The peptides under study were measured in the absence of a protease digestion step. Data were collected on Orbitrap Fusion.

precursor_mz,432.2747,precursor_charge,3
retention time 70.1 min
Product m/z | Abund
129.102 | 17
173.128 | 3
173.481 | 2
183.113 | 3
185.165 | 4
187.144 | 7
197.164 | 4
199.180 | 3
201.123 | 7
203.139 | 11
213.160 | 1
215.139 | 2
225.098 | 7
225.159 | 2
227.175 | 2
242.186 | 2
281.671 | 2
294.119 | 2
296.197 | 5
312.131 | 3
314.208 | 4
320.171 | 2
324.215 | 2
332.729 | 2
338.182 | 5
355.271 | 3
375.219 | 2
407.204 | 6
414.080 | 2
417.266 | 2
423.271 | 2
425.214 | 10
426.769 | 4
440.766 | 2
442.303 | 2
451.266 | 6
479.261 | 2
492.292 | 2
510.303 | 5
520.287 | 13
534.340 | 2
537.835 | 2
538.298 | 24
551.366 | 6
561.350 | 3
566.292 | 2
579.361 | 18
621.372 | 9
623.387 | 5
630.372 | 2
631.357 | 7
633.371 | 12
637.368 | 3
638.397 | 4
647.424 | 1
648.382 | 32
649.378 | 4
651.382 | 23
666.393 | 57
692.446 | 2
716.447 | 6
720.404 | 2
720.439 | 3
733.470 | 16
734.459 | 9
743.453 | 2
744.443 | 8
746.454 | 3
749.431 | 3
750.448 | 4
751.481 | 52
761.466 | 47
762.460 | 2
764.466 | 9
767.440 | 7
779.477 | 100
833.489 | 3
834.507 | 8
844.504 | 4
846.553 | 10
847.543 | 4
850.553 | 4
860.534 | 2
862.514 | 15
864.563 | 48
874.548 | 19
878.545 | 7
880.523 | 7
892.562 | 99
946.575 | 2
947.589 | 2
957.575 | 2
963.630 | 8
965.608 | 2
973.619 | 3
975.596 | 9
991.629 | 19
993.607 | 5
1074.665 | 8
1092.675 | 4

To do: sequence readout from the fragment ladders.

Taking the precursor at m/z 432.2747 with its charge of 3+, we get a neutral mass of 1293.802 Da.

With a proton (1.007) as the starting point, the b ladder from the N-terminus reads:
b2 242.186: +241.179 = a gap that could be K + L/I
b3 355.271: +113.085 = L/I
b4 442.303: +87.032 = S
b5 579.361: +137.058 = H
b6 666.393: +87.032 = S
b7 779.477: +113.084 = L/I
b8 892.562: +113.085 = L/I
b9 991.629: +99.067 = V
b10 1092.675: +101.046 = T
MH+ - H2O - last b ion: 184.12 = a gap that could be A + L/I

Partial sequence: [241.179]LSHSLLVT[184.12]. L = Leu or Ile.

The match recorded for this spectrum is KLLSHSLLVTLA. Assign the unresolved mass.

Gap 241.179 -> KL (241.179)
Gap 184.12 -> LA (184.121)
Peptide mass: 1293.802 Da (calculated).

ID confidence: secure
Identified fragments: 779.477 = b7 | 892.562 = b8 | 666.393 = b6 | 751.481 = a7 | 864.563 = a8 | 761.466 = b7-H2O | 648.382 = b6-H2O | 991.629 = b9 | 874.548 = b8-H2O | 579.361 = b5 | 203.139 = y2 | 425.214 = internal LSHS | 1074.665 = b10-H2O | 963.630 = a9 | 225.098 = internal SH | 187.144 = internal TL-CO | 201.123 = internal LS | 551.366 = a5 | 451.266 = internal LLSH | 338.182 = internal LSH | 296.197 = internal LLS-H2O | 185.165 = internal LV-CO | 314.208 = internal LLS | 1092.675 = b10 | 638.397 = a6 | 973.619 = b9-H2O | 173.128 = internal LS-CO | 312.131 = internal SHS | 183.113 = internal LS-H2O | 355.271 = b3 | 561.350 = b5-H2O | 199.180 = internal LL-CO | 320.171 = internal LSH-H2O | 294.119 = internal SHS-H2O | 215.139 = internal TL | 227.175 = internal LL | 281.671 = b5-NH3^2 | 242.186 = b2 | 537.835 = b10-H2O^2 | 225.159 = b2-NH3 | 442.303 = b4 | 213.160 = internal LV